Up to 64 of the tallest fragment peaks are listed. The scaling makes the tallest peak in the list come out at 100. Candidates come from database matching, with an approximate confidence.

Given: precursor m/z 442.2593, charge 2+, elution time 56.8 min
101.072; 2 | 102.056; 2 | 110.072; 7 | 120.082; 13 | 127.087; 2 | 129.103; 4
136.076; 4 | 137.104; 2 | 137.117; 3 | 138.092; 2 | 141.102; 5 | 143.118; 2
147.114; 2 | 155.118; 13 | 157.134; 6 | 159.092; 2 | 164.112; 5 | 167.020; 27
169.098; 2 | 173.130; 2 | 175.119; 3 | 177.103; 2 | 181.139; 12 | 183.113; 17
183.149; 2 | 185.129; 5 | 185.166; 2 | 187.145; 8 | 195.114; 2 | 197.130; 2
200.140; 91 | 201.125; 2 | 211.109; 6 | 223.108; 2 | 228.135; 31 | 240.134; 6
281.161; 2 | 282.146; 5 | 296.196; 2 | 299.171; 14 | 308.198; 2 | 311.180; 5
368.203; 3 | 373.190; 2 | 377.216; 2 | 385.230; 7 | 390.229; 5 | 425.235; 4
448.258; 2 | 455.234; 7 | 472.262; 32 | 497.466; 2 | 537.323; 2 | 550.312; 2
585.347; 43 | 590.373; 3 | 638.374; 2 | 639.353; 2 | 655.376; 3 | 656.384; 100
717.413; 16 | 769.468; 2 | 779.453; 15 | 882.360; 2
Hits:
1) NLALSGFR[Label:13C(6)], probability 99%
Mods: a heavy SILAC label on R8 | Chemical formula: C33[13C]6H64N12O11 | Calculated monoisotopic mass: 882.5019 Da | Precursor mass error: +2.5 ppm | Share of listed intensity explained: 71% | Cleavages seen: 6 of 7 | Organism: Homo sapiens | Neutral mass: 882.504 Da | Order not fixed by the main ion series: G6-F7
Annotated peaks: 120.082 [imm(F)], 157.134 [int. LA-CO], 164.112 [y1-NH3], 173.130 [int. LS-CO], 181.139 [y1], 183.113 [int. LS-H2O], 185.129 [int. LA], 200.140 [a2], 201.125 [int. LS], 211.109 [b2-NH3], 228.135 [b2], 281.161 [b3-H2O], 282.146 [b3-NH3], 299.171 [b3], 311.180 [y2-NH3], 368.203 [y3-NH3], 385.230 [y3], 455.234 [y4-NH3], 472.262 [y4], 585.347 [y5], 638.374 [y6-H2O], 639.353 [y6-NH3], 656.384 [y6], 769.468 [y7]

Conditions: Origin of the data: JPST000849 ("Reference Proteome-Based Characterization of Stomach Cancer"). In terms of species, the sample is from Homo sapiens. Sample conditions: strain: SNU-16; material: cells; health: stomach cancer; fraction: fraction 6. Cleaved with trypsin. MS/MS on Q Exactive, fragmentation by HCD.